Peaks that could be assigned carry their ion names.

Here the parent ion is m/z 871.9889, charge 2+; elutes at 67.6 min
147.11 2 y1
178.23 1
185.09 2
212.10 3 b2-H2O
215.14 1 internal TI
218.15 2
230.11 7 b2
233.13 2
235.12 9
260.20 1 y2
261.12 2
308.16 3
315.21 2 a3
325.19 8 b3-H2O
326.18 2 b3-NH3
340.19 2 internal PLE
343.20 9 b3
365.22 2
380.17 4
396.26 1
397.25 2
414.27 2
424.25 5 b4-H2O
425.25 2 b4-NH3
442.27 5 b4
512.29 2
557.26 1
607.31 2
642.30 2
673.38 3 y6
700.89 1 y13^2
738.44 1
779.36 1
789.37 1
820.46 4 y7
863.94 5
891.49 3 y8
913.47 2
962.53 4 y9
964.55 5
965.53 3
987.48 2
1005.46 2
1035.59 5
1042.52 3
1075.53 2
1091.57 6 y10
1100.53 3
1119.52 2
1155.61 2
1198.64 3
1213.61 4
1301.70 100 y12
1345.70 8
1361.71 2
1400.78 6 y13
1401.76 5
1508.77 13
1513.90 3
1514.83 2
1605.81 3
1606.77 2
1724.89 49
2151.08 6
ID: QTIVPLEAAFGNLEIK
ID confidence: 99%
Formula: C80H131N19O24 | Calculated mass: 1741.9614 Da | Mass error: +1.0 ppm | Share of listed intensity explained: 50% | Cleavages seen: 10 of 15

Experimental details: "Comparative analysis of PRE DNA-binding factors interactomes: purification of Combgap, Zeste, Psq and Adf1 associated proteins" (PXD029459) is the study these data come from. Derived from Drosophila melanogaster. Sample details: strain: S2 cells; material: nuclear extract; extract: immunoprecipitation eluate. Protein cleavage by trypsin. Instrument of acquisition: Orbitrap Fusion Lumos.